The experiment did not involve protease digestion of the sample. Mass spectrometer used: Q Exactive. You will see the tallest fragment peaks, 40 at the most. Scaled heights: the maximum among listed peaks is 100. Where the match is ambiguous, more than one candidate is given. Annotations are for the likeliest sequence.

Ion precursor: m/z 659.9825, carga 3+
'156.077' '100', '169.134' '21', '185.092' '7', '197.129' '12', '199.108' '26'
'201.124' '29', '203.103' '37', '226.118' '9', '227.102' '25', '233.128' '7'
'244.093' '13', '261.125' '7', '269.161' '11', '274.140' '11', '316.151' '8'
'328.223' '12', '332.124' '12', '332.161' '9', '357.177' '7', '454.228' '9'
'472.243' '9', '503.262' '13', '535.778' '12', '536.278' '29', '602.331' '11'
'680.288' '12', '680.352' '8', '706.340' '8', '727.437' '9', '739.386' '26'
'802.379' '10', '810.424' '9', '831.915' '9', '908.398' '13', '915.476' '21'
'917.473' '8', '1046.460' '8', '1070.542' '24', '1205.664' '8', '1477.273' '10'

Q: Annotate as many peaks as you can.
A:
mz,ion
156.077,y1 +H
269.161,y2 +L
503.262,y4 +SF
602.331,y5 +V
739.386,y6 +H
810.424,y7 +A
1070.542,y9 +PY
535.778,y9++
472.243,b4
706.340,b6 +SF
908.398,b8 +SD
454.228,b4-H2O
680.288,b12-NH3++
201.124,a2
233.128,PY-CO internal
261.125,PY internal
332.161,PYA internal

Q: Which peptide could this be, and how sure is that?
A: LDKDSFSDPYAHVSFLH
Posterior probability: 0.99

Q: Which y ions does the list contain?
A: y1, y2, y4, y5, y6, y7 and y9.

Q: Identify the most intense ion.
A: The signal at m/z 156.077 corresponds to y1, namely the last residue (H), charge 1+.